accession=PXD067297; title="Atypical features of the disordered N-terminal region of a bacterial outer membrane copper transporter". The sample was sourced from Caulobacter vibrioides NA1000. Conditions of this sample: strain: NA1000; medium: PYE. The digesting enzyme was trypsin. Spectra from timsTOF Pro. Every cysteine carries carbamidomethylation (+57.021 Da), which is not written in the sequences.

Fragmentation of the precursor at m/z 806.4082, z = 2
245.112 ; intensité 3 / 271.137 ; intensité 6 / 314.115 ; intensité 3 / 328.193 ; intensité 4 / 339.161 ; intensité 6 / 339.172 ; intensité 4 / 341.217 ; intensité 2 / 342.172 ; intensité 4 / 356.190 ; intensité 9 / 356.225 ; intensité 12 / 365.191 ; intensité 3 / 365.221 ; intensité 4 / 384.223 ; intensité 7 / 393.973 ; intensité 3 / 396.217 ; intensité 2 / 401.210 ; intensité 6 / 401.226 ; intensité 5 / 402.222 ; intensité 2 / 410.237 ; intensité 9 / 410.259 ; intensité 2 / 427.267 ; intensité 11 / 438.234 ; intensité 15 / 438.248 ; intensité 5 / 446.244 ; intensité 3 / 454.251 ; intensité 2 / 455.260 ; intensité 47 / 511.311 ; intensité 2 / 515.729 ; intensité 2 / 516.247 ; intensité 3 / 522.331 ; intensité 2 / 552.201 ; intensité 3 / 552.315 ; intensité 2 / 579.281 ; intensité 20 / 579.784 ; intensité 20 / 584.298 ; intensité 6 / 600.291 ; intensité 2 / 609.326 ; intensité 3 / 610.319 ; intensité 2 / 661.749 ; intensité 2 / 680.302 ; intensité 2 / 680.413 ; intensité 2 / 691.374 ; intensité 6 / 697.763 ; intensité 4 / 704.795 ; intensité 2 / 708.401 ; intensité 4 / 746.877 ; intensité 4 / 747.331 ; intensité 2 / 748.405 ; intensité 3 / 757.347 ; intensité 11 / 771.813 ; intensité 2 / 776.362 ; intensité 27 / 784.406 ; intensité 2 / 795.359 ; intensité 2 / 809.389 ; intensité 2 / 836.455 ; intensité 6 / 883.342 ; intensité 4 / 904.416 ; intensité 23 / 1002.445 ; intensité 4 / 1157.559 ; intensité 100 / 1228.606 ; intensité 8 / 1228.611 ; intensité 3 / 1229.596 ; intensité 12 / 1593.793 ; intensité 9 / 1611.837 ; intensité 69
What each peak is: y3 = 401.21 | y4 = 516.25 | y6 = 776.36 | y7 = 904.42 | y10 = 1157.56 | y10^2 = 579.28 | y11 = 1228.61 | b3 = 271.14 | b4 = 384.22 | b5 = 455.26 | b6 = 552.32 | b7 = 609.33 | b8 = 708.40 | b9 = 836.46 | b5-17 = 438.23 | b8-17 = 691.37 | a5 = 427.27 | internal GNLA = 356.19 | y10^2+i = 579.78
Top hit: VGNLAPGVQPYDPER
Estimated confidence: 99%
Calculated monoisotopic mass: 1610.8053 Da | Intensity explained: 58% | Bonds covered: 9 of 14 | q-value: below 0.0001 | Protein: Type I secretion outer membrane protein RsaFa (rsaFa, A0A0H3C731) | Organism: Caulobacter vibrioides